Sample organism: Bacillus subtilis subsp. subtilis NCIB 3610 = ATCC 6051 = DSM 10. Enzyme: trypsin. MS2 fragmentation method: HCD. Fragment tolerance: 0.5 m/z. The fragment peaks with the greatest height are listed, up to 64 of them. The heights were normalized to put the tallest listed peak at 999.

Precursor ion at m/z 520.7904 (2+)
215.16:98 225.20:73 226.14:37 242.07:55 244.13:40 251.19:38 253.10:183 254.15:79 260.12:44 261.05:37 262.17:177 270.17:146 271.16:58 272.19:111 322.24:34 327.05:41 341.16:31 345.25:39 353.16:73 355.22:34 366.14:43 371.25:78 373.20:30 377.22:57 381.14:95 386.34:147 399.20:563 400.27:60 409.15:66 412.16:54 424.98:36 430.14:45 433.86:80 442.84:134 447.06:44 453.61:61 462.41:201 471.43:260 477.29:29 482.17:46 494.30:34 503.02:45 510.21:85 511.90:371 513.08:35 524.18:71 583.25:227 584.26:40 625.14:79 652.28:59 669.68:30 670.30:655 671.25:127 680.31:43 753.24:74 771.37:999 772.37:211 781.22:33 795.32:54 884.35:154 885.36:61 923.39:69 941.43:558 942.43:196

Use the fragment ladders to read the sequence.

Given a precursor m/z of 520.7904 and a charge of 2+, the neutral mass equals 1039.566 Da.

y series (read from the C-terminus; start 19.018, water plus a proton):
y2 262.17: +243.15 = tentatively D + K/Q, or E + N, or G + W, or R + S, order unknown
y3 399.20: +137.03 = H
y5 583.25: +184.05 = tentatively A + L/I, or P + S, order unknown
y6 670.30: +87.05 = S
y7 771.37: +101.07 = T
y8 884.35: +112.98 = L/I
y9 941.43: +57.08 = G
Spacing between the final y ion and MH+: 99.14 = V

Series: b; read from: N-terminus; start: a proton (1.007):
b ion 270.17: +269.16 = tentatively L/I + R, order unknown
b ion 371.25: +101.08 = T

Partial sequence: VGLTS{184.05}H{243.15}. L stands for leucine or isoleucine, which have the same mass.

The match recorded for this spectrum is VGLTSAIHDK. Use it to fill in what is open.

- AI: calculated 184.121, observed 184.05
- DK: calculated 243.122, observed 243.15
Whole peptide: calculated 1039.566 Da, measured 1039.566.

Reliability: very high, 99%
Annotation:
771.37 y7
670.30 y6
399.20 y3
941.43 y9
511.90 precursor-H2O²⁺
471.43 y9²⁺
583.25 y5
772.37 y7 M+1
462.41 y9-H2O²⁺
942.43 y9 M+1
253.10 b3-NH3
262.17 y2
884.35 y8
386.34 y7²⁺
270.17 b3
442.84 y8²⁺
671.25 y6 M+1
381.14 y3-H2O
433.86 y8-H2O²⁺
371.25 b4
353.16 b4-H2O
923.39 y9-H2O
885.36 y8 M+1
400.27 y3 M+1
652.28 y6-H2O
242.07 a3
584.26 y5 M+1
244.13 y2-H2O
494.30 y4-H2O